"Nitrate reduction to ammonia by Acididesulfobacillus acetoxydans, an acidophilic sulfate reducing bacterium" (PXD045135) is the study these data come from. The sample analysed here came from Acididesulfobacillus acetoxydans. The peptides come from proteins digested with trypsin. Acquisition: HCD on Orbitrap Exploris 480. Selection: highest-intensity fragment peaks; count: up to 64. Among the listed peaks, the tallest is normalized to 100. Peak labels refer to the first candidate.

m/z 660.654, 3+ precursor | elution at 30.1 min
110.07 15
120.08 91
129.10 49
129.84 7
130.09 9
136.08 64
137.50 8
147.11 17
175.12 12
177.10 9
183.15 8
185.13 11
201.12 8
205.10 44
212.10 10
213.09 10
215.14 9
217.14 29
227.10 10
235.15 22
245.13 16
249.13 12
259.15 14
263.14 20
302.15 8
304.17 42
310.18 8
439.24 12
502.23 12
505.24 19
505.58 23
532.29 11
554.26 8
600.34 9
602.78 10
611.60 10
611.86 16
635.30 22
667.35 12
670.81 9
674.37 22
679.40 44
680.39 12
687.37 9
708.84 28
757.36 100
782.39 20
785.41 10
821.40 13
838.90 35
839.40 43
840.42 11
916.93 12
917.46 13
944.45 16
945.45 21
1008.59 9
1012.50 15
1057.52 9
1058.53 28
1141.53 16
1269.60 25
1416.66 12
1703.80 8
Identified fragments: y1 +K = 147.11, y2 +Y = 310.18, y5 +RSN = 667.35, y6 +D = 782.39, y8 +MV = 1012.50, y9 +E = 1141.53, y11 +GA = 1269.60, y11^2+ = 635.30, y12 +F = 1416.66, y12^2+ = 708.84, y13^2+ +P = 757.36, y14^2+ +Y = 838.90, y16^2+ +GV = 916.93, b2 +FG = 205.10, b3 +V = 304.17, b8 = 839.40, y1-18 = 129.10, y1-17 = 130.09, b8-18 = 821.40, a2 = 177.10, internal-PF-28 = 217.14, internal-VY-28 = 235.15, internal-PF = 245.13, internal-VY = 263.14, internal-PFG = 302.15, internal-PFGAE = 502.23, Imm-F = 120.08, Imm-Y = 136.08
Putative peptide: FGVYPFGAEMVDRSNYK (confidence 0.99)
Mods: none; Molecular formula: C91H130N22O26S; Calculated mass: 1978.9247 Da; Explained intensity: 63%; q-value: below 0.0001; Order not fixed by the main ion series: G7-A8, M10-V11, R13-N15